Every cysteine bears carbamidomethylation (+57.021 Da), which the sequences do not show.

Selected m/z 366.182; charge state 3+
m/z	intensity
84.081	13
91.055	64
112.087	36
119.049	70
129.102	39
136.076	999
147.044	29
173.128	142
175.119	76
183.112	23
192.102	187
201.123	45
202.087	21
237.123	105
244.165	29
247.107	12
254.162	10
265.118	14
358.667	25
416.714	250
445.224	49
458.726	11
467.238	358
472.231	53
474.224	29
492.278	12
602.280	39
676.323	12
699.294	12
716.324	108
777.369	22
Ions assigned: 175.12 y1 +R | 416.71 y6++ | 467.24 y7++ +T | 265.12 b2 +YT | 474.22 y3-NH3 | 602.28 y4-NH3 | 716.32 y5-NH3 | 358.67 y5-NH3++ | 458.73 y7-NH3++ | 247.11 b2-H2O | 237.12 a2 | 173.13 int TV-CO | 183.11 int TV-H2O | 201.12 int TV | 112.09 Imm-R-NH3 | 136.08 Imm-Y
Top candidate: YTVNQCRR (good)
Calculated monoisotopic mass: 1095.5244 Da
Intensity explained: 79%
Cleavages seen: 3 of 7
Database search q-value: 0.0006
Protein: Ceruloplasmin (CP, P00450)
Location: 713-720
Organism: Homo sapiens
Neutral mass: 1095.524 Da

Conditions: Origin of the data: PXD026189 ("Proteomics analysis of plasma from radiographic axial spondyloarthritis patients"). Source species: Homo sapiens. Recorded for this sample: material: depleted plasma; time: baseline; treatment: none (pre-treatment); clinical group: axial spondyloarthritis, non-responder. Cleavage enzyme: trypsin. Measurements were performed with Q Exactive HF as the instrument.